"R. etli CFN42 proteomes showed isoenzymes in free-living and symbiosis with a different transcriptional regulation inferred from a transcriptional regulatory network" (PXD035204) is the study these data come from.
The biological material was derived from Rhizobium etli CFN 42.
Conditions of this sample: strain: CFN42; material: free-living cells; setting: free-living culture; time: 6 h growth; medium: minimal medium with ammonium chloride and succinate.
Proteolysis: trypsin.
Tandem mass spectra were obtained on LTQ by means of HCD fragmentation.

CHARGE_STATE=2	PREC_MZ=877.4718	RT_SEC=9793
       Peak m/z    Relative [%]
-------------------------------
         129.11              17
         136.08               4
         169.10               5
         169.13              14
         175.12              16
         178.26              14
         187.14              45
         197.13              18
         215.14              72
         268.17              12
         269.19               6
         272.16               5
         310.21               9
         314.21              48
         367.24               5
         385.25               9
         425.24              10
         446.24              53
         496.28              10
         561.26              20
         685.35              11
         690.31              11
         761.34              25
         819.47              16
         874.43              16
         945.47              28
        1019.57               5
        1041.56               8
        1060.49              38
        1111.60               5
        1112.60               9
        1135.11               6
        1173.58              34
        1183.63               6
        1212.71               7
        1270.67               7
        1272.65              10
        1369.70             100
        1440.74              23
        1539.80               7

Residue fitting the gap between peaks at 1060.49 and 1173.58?
Spacing 113.09 -> leucine or isoleucine (L/I), residue mass 113.08.

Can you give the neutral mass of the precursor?
Applying (m/z − 1.00728) × 2 yields 1752.929 Da.

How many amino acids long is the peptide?
17 residues long.

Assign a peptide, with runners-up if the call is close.
TLVAPVIDALAEN(+0.98)GVDR 99%

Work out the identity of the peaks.
169.10: internal-AP, 175.12: y1, 187.14: a2, 197.13: b2-H2O, 215.14: b2, 268.17: internal-VAP, 310.21: internal-PVI, 314.21: b3, 367.24: b4-H2O, 385.25: b4, 425.24: internal-PVID, 446.24: y4, 496.28: internal-PVIDA, 561.26: y5, 685.35: y13^2, 690.31: y6, 761.34: y7, 874.43: y8, 945.47: y9, 1060.49: y10, 1173.58: y11, 1272.65: y12, 1369.70: y13, 1440.74: y14, 1539.80: y15

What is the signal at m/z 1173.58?
m/z 1173.58, ion y11, the last 11 residues (IDALAENGVDR), charge 1+.